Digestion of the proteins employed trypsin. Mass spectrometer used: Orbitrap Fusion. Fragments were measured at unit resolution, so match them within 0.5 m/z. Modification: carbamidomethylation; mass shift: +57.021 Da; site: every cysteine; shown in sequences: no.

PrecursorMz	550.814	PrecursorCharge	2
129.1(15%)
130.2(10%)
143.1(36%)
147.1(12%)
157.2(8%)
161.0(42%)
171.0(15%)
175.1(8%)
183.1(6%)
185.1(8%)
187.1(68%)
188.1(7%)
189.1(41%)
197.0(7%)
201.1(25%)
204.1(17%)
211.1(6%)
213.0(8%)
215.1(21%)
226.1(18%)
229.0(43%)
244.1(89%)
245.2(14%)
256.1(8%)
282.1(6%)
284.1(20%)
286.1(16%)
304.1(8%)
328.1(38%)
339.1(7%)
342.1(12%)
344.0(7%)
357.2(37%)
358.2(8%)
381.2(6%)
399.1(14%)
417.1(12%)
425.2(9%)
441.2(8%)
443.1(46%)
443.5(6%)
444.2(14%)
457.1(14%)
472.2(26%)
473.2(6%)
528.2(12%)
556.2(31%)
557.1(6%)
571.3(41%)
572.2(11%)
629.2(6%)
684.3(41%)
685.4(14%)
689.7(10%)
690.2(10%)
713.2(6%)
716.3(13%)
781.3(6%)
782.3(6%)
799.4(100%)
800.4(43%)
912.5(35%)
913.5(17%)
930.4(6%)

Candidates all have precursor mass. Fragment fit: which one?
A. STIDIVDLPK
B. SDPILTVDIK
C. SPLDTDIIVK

Choose A, STIDIVDLPK.

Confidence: 99%
Marked peaks:
799.4 → y7
244.1 → y2
800.4 → y7 13C
161.0 → a2
684.3 → y6
571.3 → y5
189.1 → b2
357.2 → y3
912.5 → y8
472.2 → y4
284.1 → b3-H2O
226.1 → y2-H2O
913.5 → y8 13C
286.1 → y5^2
129.1 → y1-H2O
171.0 → b2-H2O
685.4 → y6 13C
399.1 → b4-H2O
716.3 → a7
147.1 → y1
417.1 → b4
572.2 → y5 13C
358.2 → y3 13C
339.1 → y3-H2O
629.2 → b6
473.2 → y4 13C
782.3 → y7-NH3
781.3 → y7-H2O